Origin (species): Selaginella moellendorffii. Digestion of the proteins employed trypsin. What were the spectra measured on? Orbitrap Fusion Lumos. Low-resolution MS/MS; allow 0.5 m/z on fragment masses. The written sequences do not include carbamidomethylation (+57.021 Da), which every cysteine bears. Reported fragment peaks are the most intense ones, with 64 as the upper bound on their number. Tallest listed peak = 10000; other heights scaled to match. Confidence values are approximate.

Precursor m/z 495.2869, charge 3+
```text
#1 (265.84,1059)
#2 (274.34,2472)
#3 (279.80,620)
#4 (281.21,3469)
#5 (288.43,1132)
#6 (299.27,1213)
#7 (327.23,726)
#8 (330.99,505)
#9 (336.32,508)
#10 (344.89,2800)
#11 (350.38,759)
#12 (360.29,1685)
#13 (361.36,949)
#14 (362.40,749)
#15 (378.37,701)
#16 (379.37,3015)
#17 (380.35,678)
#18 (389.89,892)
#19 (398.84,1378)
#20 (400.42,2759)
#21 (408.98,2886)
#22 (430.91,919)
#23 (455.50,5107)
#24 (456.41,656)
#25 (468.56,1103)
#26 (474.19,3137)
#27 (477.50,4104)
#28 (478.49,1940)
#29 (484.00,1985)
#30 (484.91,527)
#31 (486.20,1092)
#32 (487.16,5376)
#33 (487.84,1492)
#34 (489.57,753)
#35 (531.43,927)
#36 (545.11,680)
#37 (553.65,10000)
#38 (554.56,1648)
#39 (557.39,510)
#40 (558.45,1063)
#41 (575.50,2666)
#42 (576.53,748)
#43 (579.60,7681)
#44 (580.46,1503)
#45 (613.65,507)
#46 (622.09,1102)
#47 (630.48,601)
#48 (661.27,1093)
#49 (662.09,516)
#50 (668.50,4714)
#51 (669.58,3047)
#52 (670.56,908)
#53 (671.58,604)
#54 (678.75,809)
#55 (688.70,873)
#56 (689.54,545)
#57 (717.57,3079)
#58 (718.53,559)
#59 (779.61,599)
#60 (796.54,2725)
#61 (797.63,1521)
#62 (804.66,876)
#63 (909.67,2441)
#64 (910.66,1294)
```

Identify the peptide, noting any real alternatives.
KIHPVLQGM(+15.99)FGLK
Confidence: confident, 99%
Other candidates: n/a

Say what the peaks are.
  668.50 y6+
  796.54 y7+
  398.84 y7++
  909.67 y8+
  455.50 y8++
  553.65 y10++
  622.09 y11++
  678.75 y12++
  379.37 b3+
  575.50 b5+
  288.43 b5++
  688.70 b6+
  344.89 b6++
  408.98 b7++
  557.39 b5-H2O+
  558.45 b5-NH3+
  380.35 b3+ 13C
  576.53 b5+ 13C
  797.63 y7+ 13C
  910.66 y8+ 13C